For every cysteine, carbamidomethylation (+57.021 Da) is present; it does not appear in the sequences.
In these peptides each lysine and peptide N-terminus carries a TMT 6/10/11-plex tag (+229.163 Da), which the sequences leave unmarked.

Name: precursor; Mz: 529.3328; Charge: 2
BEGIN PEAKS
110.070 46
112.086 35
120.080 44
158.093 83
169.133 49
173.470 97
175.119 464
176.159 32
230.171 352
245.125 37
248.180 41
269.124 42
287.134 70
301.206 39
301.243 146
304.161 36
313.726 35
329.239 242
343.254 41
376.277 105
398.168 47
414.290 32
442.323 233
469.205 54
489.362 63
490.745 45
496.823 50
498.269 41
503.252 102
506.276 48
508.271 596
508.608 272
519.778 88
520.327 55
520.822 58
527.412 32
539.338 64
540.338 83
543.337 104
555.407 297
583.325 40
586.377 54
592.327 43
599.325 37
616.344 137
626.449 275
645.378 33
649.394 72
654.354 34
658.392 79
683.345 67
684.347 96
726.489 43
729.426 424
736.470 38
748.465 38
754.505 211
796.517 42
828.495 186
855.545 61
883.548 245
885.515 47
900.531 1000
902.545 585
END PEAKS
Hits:
1. VLIAQER: 0.99
Modifications: only the fixed ones | Bond coverage: 6 of 6 | Precursor neutral mass: 1056.651 Da | Order taken from the database: none
Fragment assignments:
175.12  y1 +R
304.16  y2 +E
503.25  y4 +AQ
616.34  y5 +I
729.43  y6 +L
329.24  b1 +V
442.32  b2 +L
555.41  b3 +I
626.45  b4 +A
754.51  b5 +Q
883.55  b6 +E
158.09  y1-NH3
287.13  y2-NH3
301.24  a1
527.41  a3
855.55  a6
520.33  p-H2O 2+
520.82  p-NH3 2+
112.09  Imm-R-NH3
230.17  tag ion

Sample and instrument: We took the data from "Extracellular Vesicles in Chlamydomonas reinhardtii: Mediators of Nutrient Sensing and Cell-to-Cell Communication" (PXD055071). The biological material was derived from Chlamydomonas reinhardtii. Conditions of this sample: material: extracellular vesicles from culture medium. Proteolysis was carried out with trypsin. MS2 spectra: HCD, acquired on Orbitrap Fusion.